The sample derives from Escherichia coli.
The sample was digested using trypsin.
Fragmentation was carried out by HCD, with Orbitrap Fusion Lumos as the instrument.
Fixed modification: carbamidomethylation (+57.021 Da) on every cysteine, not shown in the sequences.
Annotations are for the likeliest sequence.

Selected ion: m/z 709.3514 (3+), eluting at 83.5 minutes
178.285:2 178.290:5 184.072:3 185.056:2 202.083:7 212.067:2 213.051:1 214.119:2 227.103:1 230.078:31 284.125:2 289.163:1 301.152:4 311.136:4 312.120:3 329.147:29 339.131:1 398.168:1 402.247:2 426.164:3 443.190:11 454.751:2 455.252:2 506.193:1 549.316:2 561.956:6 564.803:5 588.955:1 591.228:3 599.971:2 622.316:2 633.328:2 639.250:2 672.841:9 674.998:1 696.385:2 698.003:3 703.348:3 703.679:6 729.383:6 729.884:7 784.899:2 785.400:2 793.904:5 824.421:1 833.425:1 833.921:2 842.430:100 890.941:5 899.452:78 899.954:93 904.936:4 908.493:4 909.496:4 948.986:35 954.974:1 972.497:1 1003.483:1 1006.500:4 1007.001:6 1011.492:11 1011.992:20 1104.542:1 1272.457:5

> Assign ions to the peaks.
202.083 is a2; 212.067 is b2-18; 213.051 is b2-17; 214.119 is VN internal; 227.103 is PE internal; 230.078 is b2; 289.163 is y3; 301.152 is a3; 311.136 is b3-18; 312.120 is b3-17; 329.147 is b3; 402.247 is y4; 426.164 is b4-17; 443.190 is b4; 549.316 is y5; 564.803 is y9^2; 599.971 is y15^3; 622.316 is y10^2; 672.841 is y11^2; 696.385 is y6; 703.348 is p-18^3; 703.679 is p-17^3; 729.383 is y12^2; 729.884 is y12^2 iso1; 784.899 is y13-18^2; 785.400 is y13-18^2 iso1; 793.904 is y13^2; 833.425 is y14-18^2; 833.921 is y14-17^2; 842.430 is y14^2; 890.941 is y15-17^2; 899.452 is y15^2; 899.954 is y15^2 iso1; 948.986 is y16^2; 972.497 is y8; 1006.500 is y17^2; 1007.001 is y17^2 iso1

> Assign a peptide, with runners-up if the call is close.
- NDVNPEITDRFEFFIGGR, 99%